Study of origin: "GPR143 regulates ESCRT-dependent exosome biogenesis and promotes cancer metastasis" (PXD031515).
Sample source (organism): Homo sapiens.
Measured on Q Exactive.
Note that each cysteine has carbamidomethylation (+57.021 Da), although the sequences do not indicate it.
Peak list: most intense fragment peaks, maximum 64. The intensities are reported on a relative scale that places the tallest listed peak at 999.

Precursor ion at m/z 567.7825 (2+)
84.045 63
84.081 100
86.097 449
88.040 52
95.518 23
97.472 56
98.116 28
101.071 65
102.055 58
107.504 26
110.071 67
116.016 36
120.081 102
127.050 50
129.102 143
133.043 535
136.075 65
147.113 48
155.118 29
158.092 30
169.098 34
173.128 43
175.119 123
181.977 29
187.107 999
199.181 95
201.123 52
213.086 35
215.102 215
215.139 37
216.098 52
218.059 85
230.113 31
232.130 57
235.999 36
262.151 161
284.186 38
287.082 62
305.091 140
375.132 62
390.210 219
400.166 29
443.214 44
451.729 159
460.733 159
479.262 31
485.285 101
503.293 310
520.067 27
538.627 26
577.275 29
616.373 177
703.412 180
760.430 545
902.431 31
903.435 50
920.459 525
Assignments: 84.045: immonium Q-NH3 | 86.097: immonium L/I | 88.040: a1 | 101.071: immonium Q | 133.043: immonium C(cam) | 158.092: y1-NH3 | 173.128: int(SL-CO) | 175.119: y1 | 187.107: a2 | 201.123: int(SL) | 215.102: b2 | 216.098: int(QS) | 218.059: int(CG) | 262.151: y2 | 287.082: int(CGS-H2O) | 305.091: int(CGS) | 375.132: b3 | 390.210: y3 | 451.729: y8-H2O^2+ | 460.733: y8^2+ | 485.285: y4-H2O | 503.293: y4 | 616.373: y5 | 703.412: y6 | 760.430: y7 | 903.435: y8-NH3 | 920.459: y8
Best candidate: DVCGSLLQSR
Certainty: near certain
Elemental formula: C45H79N15O17S | Monoisotopic mass: 1133.5499 Da | Error: +0.5 ppm | Matched intensity: 80% | Protein: F-box only protein 30 (FBXO30, Q8TB52) | Protein positions: 645-654 | Species: Homo sapiens | Precursor neutral mass: 1133.550 Da